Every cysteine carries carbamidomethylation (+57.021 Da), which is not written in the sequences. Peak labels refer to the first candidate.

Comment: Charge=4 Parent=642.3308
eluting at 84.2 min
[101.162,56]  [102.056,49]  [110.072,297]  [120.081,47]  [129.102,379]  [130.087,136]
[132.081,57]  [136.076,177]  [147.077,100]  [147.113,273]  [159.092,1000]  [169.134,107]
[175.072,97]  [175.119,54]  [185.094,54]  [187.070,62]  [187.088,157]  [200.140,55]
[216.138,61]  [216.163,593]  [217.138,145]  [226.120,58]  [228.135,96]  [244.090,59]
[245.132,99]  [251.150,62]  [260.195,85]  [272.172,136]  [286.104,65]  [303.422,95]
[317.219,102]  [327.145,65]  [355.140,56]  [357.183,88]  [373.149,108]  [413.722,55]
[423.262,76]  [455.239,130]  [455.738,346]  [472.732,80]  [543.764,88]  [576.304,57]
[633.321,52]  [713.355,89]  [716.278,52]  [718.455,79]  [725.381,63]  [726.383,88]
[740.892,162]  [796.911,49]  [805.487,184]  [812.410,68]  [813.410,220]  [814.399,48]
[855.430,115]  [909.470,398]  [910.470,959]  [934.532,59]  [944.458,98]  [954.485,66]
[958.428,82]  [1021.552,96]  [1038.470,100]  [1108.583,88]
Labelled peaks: 147.113 (y1) | 260.195 (y2) | 317.219 (y3) | 855.430 (y8) | 954.485 (y9) | 740.892 (y14(2+)) | 726.383 (y20(3+)) | 813.410 (y23(3+)) | 216.138 (b2) | 576.304 (b6) | 713.355 (b7) | 357.183 (b7(2+)) | 413.722 (b8(2+)) | 543.764 (b10(2+)) | 129.102 (y1-H2O) | 130.087 (y1-NH3) | 796.911 (y15-NH3(2+)) | 187.088 (b4-NH3(2+)) | 102.056 (E immonium) | 110.072 (H immonium)
Peptide call: KSSSSVHLMEPQTTVVHNATDGIK 0.99
Explained intensity: 29%; Bonds covered: 12 of 23; Protein match: Isoform 5 of Calcium/calmodulin-dependent protein kinase type II subunit gamma (CAMK2G, Q13555-5); Position in protein: 354-377; Species: Homo sapiens; Neutral mass: 2565.294 Da; Order not fixed by the main ion series: S5-V6, M9-E10, P11-V15, H17-D21
Looks chimeric with: EGWPSSAYGVTK/2 at m/z 641.31, with 187.070 (b2) | 373.149 (b3) | 725.381 (y7) | 812.410 (y8) | 909.470 (y9)

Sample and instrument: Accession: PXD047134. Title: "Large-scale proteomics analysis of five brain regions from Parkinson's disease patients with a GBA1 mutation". The sample was obtained from Homo sapiens. Sample conditions: material: brain tissue; clinical group: idiopathic Parkinson's disease. The proteins were cleaved with trypsin. Which instrument and fragmentation? Q Exactive HF and HCD.